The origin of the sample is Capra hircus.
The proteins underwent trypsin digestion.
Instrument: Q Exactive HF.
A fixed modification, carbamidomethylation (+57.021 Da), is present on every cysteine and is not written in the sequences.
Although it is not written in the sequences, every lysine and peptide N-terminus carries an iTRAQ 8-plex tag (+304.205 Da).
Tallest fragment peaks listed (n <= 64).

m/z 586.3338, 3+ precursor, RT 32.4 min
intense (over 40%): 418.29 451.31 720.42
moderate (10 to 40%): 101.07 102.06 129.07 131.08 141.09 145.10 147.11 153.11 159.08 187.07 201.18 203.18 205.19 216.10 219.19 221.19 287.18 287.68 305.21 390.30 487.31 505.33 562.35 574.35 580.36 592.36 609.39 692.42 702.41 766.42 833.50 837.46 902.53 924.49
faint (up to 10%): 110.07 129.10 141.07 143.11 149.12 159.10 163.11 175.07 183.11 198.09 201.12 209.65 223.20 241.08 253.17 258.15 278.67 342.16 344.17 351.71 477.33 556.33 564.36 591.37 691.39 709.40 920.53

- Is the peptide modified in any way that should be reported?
  No reportable modification.

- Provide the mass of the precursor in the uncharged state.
  It comes to 1755.980 Da, via (m/z − 1.00728) × 3.

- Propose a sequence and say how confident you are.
  LSSQISAGEEK - secure

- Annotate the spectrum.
    451.31 y1
  580.36 y2
  709.40 y3
  766.42 y4
  837.46 y5
  924.49 y6
  418.29 b1
  505.33 b2
  592.36 b3
  720.42 b4
  833.50 b5
  920.53 b6
  562.35 y2-18
  691.39 y3-18
  487.31 b2-18
  574.35 b3-18
  702.41 b4-18
  902.53 b6-18
  390.30 a1
  477.33 a2
  564.36 a3
  692.42 a4
  129.07 internal AG
  131.08 internal SA-28
  141.07 internal SA-18
  159.08 internal SA
  175.07 internal SS
  187.07 internal GE
  216.10 internal SQ
  101.07 Imm-Q
  102.06 Imm-E
  305.21 cleaved tag

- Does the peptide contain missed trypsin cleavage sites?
  None.

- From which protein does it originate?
  Metadherin (MTDH, A0A452FDF6), residues 294 to 304 (shared; other genes: 2).